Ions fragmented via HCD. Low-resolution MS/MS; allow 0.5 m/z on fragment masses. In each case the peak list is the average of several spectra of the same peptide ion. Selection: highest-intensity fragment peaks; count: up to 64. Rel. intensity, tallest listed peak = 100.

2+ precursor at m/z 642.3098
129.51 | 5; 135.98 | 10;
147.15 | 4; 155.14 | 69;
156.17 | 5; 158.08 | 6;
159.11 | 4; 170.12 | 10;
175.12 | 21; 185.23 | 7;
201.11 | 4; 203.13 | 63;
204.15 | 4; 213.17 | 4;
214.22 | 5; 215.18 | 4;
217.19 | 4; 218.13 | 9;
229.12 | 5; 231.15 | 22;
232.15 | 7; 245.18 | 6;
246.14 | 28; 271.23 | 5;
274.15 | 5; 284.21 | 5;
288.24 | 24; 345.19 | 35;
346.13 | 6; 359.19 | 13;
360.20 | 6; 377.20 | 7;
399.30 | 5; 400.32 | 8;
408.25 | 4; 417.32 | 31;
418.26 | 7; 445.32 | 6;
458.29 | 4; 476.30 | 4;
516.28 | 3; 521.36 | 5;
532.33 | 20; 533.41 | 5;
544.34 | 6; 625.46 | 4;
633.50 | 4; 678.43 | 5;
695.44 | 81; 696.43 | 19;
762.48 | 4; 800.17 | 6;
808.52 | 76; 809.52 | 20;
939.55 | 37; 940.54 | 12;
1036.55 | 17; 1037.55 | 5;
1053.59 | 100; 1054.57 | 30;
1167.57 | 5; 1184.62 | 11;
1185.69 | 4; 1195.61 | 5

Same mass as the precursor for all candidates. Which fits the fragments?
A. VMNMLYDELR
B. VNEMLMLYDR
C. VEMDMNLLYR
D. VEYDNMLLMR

A, sequence VMNMLYDELR.

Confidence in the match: confident, 99%
Peak annotations: 158.08 y1-NH3; 175.12 y1; 203.13 a2; 213.17 b2-H2O; 231.15 b2; 271.23 y2-NH3; 288.24 y2; 345.19 b3; 399.30 y3-H2O; 400.32 y3-NH3; 417.32 y3; 418.26 y3 M+1; 458.29 b4-H2O; 476.30 b4; 532.33 y4; 533.41 y4 M+1; 633.50 p-H2O 2+; 678.43 y5-NH3; 695.44 y5; 696.43 y5 M+1; 808.52 y6; 809.52 y6 M+1; 939.55 y7; 940.54 y7 M+1; 1036.55 y8-NH3; 1037.55 y8-NH3 M+1; 1053.59 y8; 1054.57 y8 M+1; 1167.57 y9-NH3; 1184.62 y9; 1185.69 y9 M+1